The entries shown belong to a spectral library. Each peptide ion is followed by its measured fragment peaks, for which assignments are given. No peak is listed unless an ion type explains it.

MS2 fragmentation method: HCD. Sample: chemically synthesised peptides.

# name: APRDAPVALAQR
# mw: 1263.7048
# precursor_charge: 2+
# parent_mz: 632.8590
pico 624.350 intens. 999 prec-NH3++
pico 623.857 intens. 546 prec-H2O++
pico 754.459 intens. 519 y_7
pico 175.119 intens. 497 y_1
pico 825.494 intens. 495 y_8
pico 940.522 intens. 375 y_9
pico 588.827 intens. 367 y_11-NH3++
pico 778.422 intens. 366 b_8
pico 440.225 intens. 361 b_4
pico 548.815 intens. 292 y_10++
pico 962.542 intens. 263 b_10
pico 891.505 intens. 259 b_9
pico 1090.601 intens. 222 b_11
pico 286.150 intens. 176 y_2-NH3
pico 597.342 intens. 170 y_11++
pico 389.713 intens. 151 b_8++
pico 423.197 intens. 144 b_4-NH3
pico 540.301 intens. 140 y_10-NH3++
pico 357.188 intens. 137 y_3-NH3
pico 325.198 intens. 131 b_3
pico 707.384 intens. 124 b_7
pico 863.506 intens. 120 a_9
pico 446.257 intens. 118 b_9++
pico 494.238 intens. 110 b_5-NH3
pico 1062.601 intens. 105 a_11
pico 558.335 intens. 103 y_5
pico 374.215 intens. 90 y_3
pico 511.260 intens. 90 b_5
pico 1079.592 intens. 89 y_10-NH3
pico 922.505 intens. 82 y_9-H2O
pico 934.544 intens. 81 a_10
pico 200.103 intens. 78 int AQ
pico 141.102 intens. 63 a_2
pico 487.297 intens. 61 y_4
pico 158.092 intens. 57 y_1-NH3
pico 307.187 intens. 57 b_3-H2O
pico 750.422 intens. 56 a_8
pico 112.087 intens. 53 R-NH3 immonium
pico 308.172 intens. 52 b_3-NH3
pico 169.097 intens. 51 b_2
pico 481.776 intens. 49 b_10++
pico 354.196 intens. 48 b_7++
pico 679.390 intens. 47 a_7
pico 470.274 intens. 45 y_4-NH3
pico 303.177 intens. 44 y_2
pico 483.271 intens. 40 a_5
Reliability: almost certain, 99%

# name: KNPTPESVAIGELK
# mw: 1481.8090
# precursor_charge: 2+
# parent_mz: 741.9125
pico 129.102 intens. 999 y_1-H2O
pico 1042.578 intens. 482 y_10
pico 446.261 intens. 300 y_4
pico 630.383 intens. 294 y_6
pico 226.119 intens. 270 b_2-NH3
pico 260.197 intens. 239 y_2
pico 209.092 intens. 237 int PE-H2O
pico 243.146 intens. 209 b_2
pico 559.345 intens. 202 y_5
pico 199.108 intens. 198 int PT
pico 484.238 intens. 196 int PESVA
pico 1240.678 intens. 189 y_12
pico 816.483 intens. 184 y_8
pico 171.113 intens. 172 int VA
pico 521.793 intens. 167 y_10++
pico 212.103 intens. 166 int NP
pico 147.113 intens. 164 y_1
pico 227.102 intens. 162 int PE
pico 314.134 intens. 122 int PES
pico 296.124 intens. 116 int PES-H2O
pico 597.325 intens. 95 int PESVAI
pico 130.087 intens. 87 y_1-NH3
pico 300.156 intens. 85 int IGE
pico 184.108 intens. 83 int NP-CO
pico 185.128 intens. 77 int AI
pico 425.204 intens. 74 int PTPE
pico 945.525 intens. 74 y_9
pico 313.151 intens. 68 int NPT
pico 729.452 intens. 67 y_7
pico 424.220 intens. 64 b_4-NH3
pico 181.097 intens. 61 int PT-H2O
pico 258.145 intens. 49 int SVA
pico 1143.629 intens. 49 y_11
pico 924.478 intens. 46 b_9
pico 441.246 intens. 46 b_4
pico 187.071 intens. 44 int GE
pico 157.134 intens. 42 int AI-CO
pico 512.234 intens. 40 int PTPES
pico 611.303 intens. 38 int PTPESV
pico 242.186 intens. 36 y_2-H2O
pico 225.136 intens. 36 b_2-H2O
pico 323.172 intens. 34 b_3-NH3
Reliability: almost certain, 99%

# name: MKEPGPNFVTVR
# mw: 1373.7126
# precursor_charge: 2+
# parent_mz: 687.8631
pico 986.542 intens. 999 y_9
pico 389.185 intens. 559 b_3
pico 493.774 intens. 437 y_9++
pico 260.143 intens. 237 b_2
pico 1115.581 intens. 228 y_10
pico 175.119 intens. 155 y_1
pico 622.840 intens. 97 y_11++ isotope
pico 622.342 intens. 82 y_11++
pico 371.175 intens. 81 b_3-H2O
pico 558.295 intens. 74 y_10++
pico 889.490 intens. 74 y_8
pico 832.474 intens. 57 y_7
pico 375.235 intens. 48 y_3
pico 416.737 intens. 35 y_7++
pico 474.303 intens. 34 y_4
pico 445.251 intens. 30 y_8++
pico 1097.581 intens. 28 y_10-H2O
Reliability: almost certain, 99%